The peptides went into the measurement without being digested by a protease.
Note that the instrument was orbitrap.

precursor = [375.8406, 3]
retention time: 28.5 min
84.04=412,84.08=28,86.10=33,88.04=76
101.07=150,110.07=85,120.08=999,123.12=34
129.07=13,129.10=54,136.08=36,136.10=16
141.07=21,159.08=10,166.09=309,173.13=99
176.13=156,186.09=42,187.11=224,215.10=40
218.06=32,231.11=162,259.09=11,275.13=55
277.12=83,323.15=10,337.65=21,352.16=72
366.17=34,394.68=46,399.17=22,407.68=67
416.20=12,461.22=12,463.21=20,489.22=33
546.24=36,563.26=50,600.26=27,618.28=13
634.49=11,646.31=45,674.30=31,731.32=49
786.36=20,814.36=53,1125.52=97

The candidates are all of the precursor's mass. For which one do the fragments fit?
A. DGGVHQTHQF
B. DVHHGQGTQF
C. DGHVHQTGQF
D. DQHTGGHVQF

The peptide is DVHHGQGTQF (B). The matched b and y ions number 1 for A, 9 for B, 4 for C and 1 for D.

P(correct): 99%
Peak annotations: 84.04 = immonium Q-NH3, 88.04 = a1, 101.07 = immonium Q, 110.07 = immonium H, 120.08 = immonium F, 141.07 = internal GT-H2O, 159.08 = internal GT, 166.09 = y1, 187.11 = a2, 215.10 = b2, 275.13 = internal HH, 277.12 = y2-NH3, 323.15 = internal HGQ, 337.65 = b6++, 352.16 = b3, 366.17 = b7++, 407.68 = b8-H2O++, 461.22 = a4, 489.22 = b4, 546.24 = b5, 646.31 = a6, 674.30 = b6, 731.32 = b7, 814.36 = b8-H2O, 1125.52 = parent